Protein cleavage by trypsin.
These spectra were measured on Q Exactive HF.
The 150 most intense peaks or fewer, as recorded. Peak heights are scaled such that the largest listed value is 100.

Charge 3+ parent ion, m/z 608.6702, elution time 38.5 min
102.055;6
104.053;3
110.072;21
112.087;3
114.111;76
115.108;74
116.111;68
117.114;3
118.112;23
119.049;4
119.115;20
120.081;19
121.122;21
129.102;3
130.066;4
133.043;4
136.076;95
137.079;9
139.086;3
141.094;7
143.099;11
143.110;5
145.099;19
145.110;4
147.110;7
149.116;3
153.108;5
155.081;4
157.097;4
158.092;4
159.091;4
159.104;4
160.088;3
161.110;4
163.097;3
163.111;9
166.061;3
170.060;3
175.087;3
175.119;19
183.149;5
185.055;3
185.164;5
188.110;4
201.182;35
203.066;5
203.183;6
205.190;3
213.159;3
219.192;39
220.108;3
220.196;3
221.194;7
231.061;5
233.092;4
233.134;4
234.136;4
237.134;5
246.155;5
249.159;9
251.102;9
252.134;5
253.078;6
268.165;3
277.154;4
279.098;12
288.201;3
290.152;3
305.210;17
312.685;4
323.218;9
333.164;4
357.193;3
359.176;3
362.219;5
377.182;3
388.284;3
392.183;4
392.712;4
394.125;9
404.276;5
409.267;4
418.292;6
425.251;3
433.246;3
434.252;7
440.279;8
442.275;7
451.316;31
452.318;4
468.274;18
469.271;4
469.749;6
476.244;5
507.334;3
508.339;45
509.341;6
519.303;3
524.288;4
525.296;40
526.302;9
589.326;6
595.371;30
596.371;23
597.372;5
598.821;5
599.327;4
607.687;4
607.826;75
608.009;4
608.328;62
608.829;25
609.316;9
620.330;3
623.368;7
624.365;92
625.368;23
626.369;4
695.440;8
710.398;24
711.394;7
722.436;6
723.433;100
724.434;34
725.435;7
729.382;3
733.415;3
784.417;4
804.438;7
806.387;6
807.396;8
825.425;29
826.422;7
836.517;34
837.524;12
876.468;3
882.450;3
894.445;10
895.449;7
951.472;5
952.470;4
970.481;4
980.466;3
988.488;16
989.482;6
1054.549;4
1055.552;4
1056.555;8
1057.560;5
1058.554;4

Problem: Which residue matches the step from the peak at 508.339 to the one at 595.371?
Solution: The separation is 87.032, consistent with serine (S) at residue mass 87.032.

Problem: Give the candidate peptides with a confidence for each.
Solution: [iTRAQ8plex]-YGVVIYDDSGK[iTRAQ8plex]
Conf.: 0.99

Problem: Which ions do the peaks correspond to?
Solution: {"451.316": "y1 +K[iTRAQ8plex]", "508.339": "y2 +G", "595.371": "y3 +S", "710.398": "y4 +D", "825.425": "y5 +D", "988.488": "y6 +Y", "468.274": "b1 +[iTRAQ8plex]-Y", "525.296": "b2 +G", "624.365": "b3 +V", "723.433": "b4 +V", "836.517": "b5 +I", "970.481": "y6-H2O", "440.279": "a1", "695.440": "a4", "129.102": "int GV-CO", "157.097": "int GV", "185.055": "int DS-H2O", "185.164": "int VI-CO", "203.066": "int DS", "213.159": "int VI", "231.061": "int DD", "249.159": "int IY-CO", "251.102": "int YD-CO", "277.154": "int IY", "279.098": "int YD", "392.183": "int IYD", "394.125": "int YDD", "136.076": "Imm-Y", "305.210": "cleaved tag", "114.111": "reporter", "115.108": "reporter", "116.111": "reporter", "117.114": "reporter", "118.112": "reporter", "119.115": "reporter", "121.122": "reporter", "137.079": "Imm-Y iso1", "452.318": "y1 iso1", "509.341": "y2 iso1", "526.302": "b2 iso1", "596.371": "y3 iso1", "597.372": "y3 iso2", "625.368": "b3 iso1", "626.369": "b3 iso2", "724.434": "b4 iso1", "725.435": "b4 iso2", "826.422": "y5 iso1", "837.524": "b5 iso1"}

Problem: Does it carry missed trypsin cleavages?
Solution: Zero.

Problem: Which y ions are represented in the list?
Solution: y1, y2, y3, y4, y5 and y6.

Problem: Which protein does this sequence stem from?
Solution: mannose-1-phosphate guanylyltransferase (C7M84_022034, A0A3R7MLD3), residues 189 to 199 (other genes whose proteins hold it: 1).